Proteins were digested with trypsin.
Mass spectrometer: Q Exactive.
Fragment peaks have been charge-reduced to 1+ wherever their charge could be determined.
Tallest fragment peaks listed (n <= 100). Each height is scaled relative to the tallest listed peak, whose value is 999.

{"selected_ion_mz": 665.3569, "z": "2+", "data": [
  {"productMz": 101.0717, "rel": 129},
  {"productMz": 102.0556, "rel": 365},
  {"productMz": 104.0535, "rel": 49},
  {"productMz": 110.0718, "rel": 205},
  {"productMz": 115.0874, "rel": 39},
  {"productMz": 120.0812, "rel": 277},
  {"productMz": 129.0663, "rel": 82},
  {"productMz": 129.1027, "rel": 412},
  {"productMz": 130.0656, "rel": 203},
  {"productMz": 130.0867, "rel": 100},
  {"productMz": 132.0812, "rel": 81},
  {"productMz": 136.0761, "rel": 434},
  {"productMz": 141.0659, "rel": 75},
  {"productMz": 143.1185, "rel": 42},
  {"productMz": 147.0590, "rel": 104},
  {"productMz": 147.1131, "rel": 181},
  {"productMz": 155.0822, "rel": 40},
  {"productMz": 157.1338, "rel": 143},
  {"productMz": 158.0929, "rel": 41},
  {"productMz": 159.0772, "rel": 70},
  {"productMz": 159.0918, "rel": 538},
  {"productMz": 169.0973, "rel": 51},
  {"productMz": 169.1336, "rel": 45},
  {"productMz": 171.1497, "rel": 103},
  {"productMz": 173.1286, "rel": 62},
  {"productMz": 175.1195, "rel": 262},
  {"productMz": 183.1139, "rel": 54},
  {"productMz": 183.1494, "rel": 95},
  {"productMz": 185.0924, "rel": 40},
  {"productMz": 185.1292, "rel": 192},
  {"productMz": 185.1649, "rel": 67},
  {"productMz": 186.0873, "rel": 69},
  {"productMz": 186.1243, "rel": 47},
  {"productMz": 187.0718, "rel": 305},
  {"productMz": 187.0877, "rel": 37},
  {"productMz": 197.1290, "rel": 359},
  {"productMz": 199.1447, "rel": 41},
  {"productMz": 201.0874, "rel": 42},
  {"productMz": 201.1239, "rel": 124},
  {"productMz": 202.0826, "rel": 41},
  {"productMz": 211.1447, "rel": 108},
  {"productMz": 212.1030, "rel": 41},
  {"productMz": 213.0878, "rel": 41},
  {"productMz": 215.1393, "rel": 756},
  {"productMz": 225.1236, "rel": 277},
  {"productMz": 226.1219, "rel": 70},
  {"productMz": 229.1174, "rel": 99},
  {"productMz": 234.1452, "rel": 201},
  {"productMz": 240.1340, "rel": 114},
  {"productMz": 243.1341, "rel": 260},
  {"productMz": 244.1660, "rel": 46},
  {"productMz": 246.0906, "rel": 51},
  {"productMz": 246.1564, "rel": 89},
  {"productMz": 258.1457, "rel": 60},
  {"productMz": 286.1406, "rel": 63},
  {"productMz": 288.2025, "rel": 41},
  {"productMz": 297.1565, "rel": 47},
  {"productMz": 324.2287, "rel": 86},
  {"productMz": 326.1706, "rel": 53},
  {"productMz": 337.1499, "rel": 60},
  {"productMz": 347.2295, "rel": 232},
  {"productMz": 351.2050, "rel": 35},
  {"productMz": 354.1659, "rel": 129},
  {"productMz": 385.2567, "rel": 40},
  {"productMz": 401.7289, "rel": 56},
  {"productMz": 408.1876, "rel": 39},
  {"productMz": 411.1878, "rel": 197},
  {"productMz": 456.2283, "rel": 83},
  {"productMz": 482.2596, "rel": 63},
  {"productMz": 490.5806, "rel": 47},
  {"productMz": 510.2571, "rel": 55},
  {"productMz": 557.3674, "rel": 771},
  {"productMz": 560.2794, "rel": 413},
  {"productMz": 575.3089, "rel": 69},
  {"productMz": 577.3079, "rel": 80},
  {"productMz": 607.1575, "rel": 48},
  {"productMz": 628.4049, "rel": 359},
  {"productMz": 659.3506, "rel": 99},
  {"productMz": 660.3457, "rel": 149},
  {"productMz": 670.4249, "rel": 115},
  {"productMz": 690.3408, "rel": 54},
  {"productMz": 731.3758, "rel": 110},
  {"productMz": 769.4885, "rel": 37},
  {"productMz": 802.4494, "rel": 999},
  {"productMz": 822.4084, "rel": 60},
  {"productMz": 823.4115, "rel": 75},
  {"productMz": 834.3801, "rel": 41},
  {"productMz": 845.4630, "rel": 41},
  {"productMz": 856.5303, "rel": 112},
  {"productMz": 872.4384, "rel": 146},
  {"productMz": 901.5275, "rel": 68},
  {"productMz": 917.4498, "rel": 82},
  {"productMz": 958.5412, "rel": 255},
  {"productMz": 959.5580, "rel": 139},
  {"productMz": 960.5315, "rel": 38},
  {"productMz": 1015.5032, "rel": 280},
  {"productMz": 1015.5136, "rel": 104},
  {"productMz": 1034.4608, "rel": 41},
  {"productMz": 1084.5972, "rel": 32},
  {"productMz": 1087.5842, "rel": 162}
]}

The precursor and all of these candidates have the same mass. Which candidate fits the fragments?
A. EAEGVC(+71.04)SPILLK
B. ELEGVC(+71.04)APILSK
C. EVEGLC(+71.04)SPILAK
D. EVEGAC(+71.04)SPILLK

Option B. b and y ions matched to peaks: 2 for A, 11 for B, 5 for C and 2 for D.

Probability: 0.90
Peak assignments:
802.4494 → y7+
557.3674 → y5+
215.1393 → a2+
129.1027 → y1-H2O+
102.0556 → a1+
628.4049 → y6+
225.1236 → b2-H2O+
243.1341 → b2+
958.5412 → y9+
347.2295 → y3+
234.1452 → y2+
411.1878 → b4-H2O+
147.1131 → y1+
1087.5842 → y10+
354.1659 → b3-H2O+
130.0867 → y1-NH3+
324.2287 → internal PIL
456.2283 → internal C(+71.04)API
901.5275 → y8+
286.1406 → internal EGV
401.7289 → y7++
510.2571 → b5-H2O+